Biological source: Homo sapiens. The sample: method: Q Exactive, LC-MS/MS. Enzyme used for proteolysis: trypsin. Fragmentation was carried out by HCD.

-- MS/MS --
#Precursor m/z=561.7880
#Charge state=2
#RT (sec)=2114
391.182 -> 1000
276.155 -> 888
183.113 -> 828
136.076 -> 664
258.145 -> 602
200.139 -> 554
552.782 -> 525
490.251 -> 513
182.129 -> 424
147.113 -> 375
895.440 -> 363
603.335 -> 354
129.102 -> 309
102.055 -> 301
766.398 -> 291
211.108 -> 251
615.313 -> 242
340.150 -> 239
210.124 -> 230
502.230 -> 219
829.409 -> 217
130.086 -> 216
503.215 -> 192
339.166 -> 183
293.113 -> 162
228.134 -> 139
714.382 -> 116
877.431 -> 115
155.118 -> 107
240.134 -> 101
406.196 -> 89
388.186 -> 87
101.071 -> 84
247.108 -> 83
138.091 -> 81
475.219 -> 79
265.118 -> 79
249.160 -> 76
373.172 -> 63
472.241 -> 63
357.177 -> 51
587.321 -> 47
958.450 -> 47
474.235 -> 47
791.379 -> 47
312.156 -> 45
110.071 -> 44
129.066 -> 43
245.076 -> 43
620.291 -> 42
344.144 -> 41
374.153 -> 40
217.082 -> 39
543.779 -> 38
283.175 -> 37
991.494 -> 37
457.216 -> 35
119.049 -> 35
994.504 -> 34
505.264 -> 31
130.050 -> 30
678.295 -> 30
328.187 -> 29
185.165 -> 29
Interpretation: QVEYLVN(deam)EK - 0.99
Mods: deamidation on N7; Molecular formula: C50H79N11O18; Calculated mass: 1121.5605 Da; Share of listed intensity explained: 81%; Protein match: Aspartate aminotransferase, cytoplasmic (GOT1, P17174); Measured neutral mass: 1121.561 Da; Order not fixed by the main ion series: none
Fragment annotation:
mz,ion
101.071,a1
102.055,immonium E
129.102,y1-H2O
130.086,y1-NH3
136.076,immonium Y
147.113,y1
200.139,a2
210.124,b2-H2O
211.108,b2-NH3
217.082,internal-N(deam)E-CO
228.134,b2
245.076,internal-N(deam)E
258.145,y2-H2O
265.118,internal-EY-CO
276.155,y2
293.113,internal-EY
328.187,internal-LVN(deam)
339.166,b3-H2O
340.150,b3-NH3
344.144,internal-VN(deam)E
357.177,b3
373.172,y3-H2O
374.153,y3-NH3
388.186,internal-EYL-H2O
391.182,y3
406.196,internal-EYL
472.241,y4-H2O
490.251,y4
502.230,b4-H2O
503.215,b4-NH3
505.264,internal-VEYL
552.782,prec-H2O^2
603.335,y5
615.313,b5-H2O
714.382,b6-H2O
766.398,y6
829.409,b7-H2O
877.431,y7-H2O
895.440,y7
958.450,b8-H2O
994.504,y8